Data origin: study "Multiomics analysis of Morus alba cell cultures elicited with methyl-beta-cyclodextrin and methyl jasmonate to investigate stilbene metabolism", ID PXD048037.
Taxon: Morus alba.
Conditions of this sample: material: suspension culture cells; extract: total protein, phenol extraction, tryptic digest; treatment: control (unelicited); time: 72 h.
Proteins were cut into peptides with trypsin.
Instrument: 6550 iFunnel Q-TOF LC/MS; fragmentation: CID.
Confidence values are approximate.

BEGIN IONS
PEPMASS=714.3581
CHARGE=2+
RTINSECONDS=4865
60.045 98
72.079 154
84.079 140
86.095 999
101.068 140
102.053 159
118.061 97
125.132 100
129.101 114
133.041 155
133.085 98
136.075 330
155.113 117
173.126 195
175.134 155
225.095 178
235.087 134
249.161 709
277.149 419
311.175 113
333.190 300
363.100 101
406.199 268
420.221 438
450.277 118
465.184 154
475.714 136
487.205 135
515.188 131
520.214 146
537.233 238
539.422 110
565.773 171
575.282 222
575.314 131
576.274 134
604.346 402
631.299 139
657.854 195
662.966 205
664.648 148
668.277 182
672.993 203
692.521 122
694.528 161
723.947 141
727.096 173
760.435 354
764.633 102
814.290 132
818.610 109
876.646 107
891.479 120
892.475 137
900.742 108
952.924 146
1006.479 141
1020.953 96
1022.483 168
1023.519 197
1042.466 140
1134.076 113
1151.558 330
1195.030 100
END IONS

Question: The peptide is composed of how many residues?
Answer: Number of residues: 12.

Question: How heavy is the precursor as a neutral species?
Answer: Taking the proton mass 1.00728 off the m/z and then multiplying by 2 gives 1426.702 Da.

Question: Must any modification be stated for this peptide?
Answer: Modifications to report: none.

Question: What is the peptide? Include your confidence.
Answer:
1) IYEMMGVALSWK, near certain, 99%

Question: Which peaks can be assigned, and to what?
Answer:
60.045 S immonium
72.079 V immonium
84.079 K-NH3 immonium
86.095 L/I immonium
129.101 y1-H2O+
136.075 Y immonium
249.161 a2+
277.149 b2+
333.190 y2+
406.199 b3+
420.221 y3+
537.233 b4+
576.274 y10++
604.346 y5+
668.277 b5+
760.435 y7+
891.479 y8+
1151.558 y10+